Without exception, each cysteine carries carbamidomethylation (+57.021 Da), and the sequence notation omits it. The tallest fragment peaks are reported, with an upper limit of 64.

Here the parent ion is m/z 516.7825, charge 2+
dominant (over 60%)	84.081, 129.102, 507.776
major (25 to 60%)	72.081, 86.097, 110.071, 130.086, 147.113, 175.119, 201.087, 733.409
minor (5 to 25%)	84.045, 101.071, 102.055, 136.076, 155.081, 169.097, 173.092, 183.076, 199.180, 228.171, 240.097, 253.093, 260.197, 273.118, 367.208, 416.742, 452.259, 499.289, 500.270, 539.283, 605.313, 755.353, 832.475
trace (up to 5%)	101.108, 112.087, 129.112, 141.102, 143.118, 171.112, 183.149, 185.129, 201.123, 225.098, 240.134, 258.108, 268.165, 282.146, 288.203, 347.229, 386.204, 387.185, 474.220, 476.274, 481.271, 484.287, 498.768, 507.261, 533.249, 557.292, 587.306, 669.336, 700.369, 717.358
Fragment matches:
147.113 → y(1) +K
260.197 → y(2) +I
347.229 → y(3) +S
476.274 → y(4) +E
605.313 → y(5) +E
733.409 → y(6) +K
367.208 → y(6)(2+)
832.475 → y(7) +V
416.742 → y(7)(2+)
452.259 → y(8)(2+) +A
201.087 → b(2) +EA
557.292 → b(5) +VKE
387.185 → b(7)(2+) +ES
129.102 → y(1)-18
130.086 → y(1)-17
587.306 → y(5)-18
183.076 → b(2)-18
282.146 → b(3)-18
539.283 → b(5)-18
755.353 → b(7)-18
102.055 → a(1)
173.092 → a(2)
507.776 → prec-18(2+)
143.118 → internal AV-28
171.112 → internal AV
201.123 → internal SI
228.171 → internal VK
474.220 → internal KEES
72.081 → imm(V)
84.045 → imm(E-18)
84.081 → imm(K-17)
86.097 → imm(L/I)
101.108 → imm(K)
Shortlist: {"EAVKEESIK": 0.99}
Modified residues: none
Formula: C44H77N11O17
Intensity explained: 71%
Cleavages seen: 8 of 8
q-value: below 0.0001
Precursor neutral mass: 1031.550 Da

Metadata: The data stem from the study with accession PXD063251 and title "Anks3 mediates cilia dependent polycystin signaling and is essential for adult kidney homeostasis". The origin of the sample is Mus musculus. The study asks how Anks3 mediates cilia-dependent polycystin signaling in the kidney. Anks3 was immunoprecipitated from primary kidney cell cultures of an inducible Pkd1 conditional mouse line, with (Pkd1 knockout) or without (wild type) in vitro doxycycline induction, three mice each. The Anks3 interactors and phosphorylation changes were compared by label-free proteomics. Sample details: strain: Pkd1 flox/flox; Pax8rtTA; TetOCre; material: primary kidney cell culture; extract: anti-Anks3 immunoprecipitate, 75 kDa gel band. Digestion of the proteins employed trypsin. Acquisition was done on Q Exactive Plus.